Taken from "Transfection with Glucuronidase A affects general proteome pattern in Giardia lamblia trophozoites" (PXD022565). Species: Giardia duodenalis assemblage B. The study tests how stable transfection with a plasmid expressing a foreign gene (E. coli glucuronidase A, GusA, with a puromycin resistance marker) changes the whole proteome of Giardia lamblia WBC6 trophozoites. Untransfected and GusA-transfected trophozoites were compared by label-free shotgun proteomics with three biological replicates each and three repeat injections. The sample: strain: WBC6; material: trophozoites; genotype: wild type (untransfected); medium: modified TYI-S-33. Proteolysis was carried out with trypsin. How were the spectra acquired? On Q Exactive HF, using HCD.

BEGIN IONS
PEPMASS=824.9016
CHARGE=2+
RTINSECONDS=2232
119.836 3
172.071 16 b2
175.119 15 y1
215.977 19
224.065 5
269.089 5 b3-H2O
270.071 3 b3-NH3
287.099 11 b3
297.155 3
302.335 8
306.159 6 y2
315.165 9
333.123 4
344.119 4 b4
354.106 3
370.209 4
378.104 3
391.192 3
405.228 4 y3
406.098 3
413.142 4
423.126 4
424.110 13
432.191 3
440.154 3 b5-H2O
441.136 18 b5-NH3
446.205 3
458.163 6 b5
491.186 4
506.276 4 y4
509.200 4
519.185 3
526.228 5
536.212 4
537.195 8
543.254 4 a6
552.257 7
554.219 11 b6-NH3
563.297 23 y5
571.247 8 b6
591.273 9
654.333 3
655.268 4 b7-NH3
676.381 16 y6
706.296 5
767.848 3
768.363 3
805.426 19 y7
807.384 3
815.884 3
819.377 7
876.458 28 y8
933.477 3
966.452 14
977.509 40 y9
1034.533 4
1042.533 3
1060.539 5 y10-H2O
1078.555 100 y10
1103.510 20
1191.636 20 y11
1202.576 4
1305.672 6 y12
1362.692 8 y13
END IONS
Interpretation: NGDGNITTAELGTVMR 0.99
PTMs: none; Calculated mass: 1647.7886 Da; Mass error: +0.0 ppm; Cleavages seen: 14 of 15; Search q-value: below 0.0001; Protein: Calmodulin/ calcium-binding protein/ EF-Hand superfamily protein (QR46_4440, A0A132NND3); Position in protein: 27-42; Organism: Giardia duodenalis; Precursor neutral mass: 1647.789 Da; Order not fixed by the main ion series: N1-G2